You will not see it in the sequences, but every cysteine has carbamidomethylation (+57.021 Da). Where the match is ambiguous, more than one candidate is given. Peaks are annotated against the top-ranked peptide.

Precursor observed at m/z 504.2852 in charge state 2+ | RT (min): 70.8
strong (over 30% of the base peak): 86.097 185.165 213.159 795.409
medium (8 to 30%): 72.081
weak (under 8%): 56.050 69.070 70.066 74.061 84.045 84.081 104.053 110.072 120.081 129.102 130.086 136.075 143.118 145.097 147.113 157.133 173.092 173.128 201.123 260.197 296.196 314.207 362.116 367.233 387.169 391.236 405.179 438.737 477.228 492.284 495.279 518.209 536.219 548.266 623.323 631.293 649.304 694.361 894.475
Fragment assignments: 147.113 [y1]; 260.197 [y2]; 391.236 [y3]; 492.284 [y4]; 623.323 [y5]; 694.361 [y6]; 795.409 [y7]; 894.475 [y8]; 213.159 [b2]; 314.207 [b3]; 129.102 [y1-H2O]; 130.086 [y1-NH3]; 438.737 [y8-H2O++]; 296.196 [b3-H2O]; 367.233 [b4-H2O]; 185.165 [a2]; 495.279 [parent-H2O++]; 145.097 [int(TA-CO)]; 173.092 [int(TA)]; 173.128 [int(VT-CO)]; 201.123 [int(VT)]; 405.179 [int(TAMT)]; 72.081 [immonium V]; 74.061 [immonium T]; 84.081 [immonium K-NH3]; 86.097 [immonium L/I]; 104.053 [immonium M]
Best hit: IVTAMTMLK (99%)
Modified residues: none | Elemental formula: C44H82N10O12S2 | Matched intensity: 92% | Bond coverage: 8 of 8 | Protein: proteasome endopeptidase complex (CNAG_02725, J9VN10) | Protein positions: 120-128 | Taxon: Cryptococcus neoformans | Measured neutral mass: 1006.556 Da | Stretches of unproven order: none

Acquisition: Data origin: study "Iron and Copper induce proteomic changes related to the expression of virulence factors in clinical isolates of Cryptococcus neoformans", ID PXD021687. Sample: Cryptococcus neoformans VNI. The study asks how combined iron and copper exposure changes the cytoplasmic proteome of two clinical isolates of Cryptococcus neoformans var. grubii VNI with high and low pathogenicity. Each isolate was grown in minimal medium with or without 50 µM iron plus 500 µM copper, in four biological replicates, and the conditions were compared by label-free quantitative proteomics. Sample details: strain: clinical isolate 2807 (VNI); material: cytoplasmic protein extract of yeast cells; medium: minimal medium. The digest was prepared with trypsin. The peptides were measured on Q Exactive HF.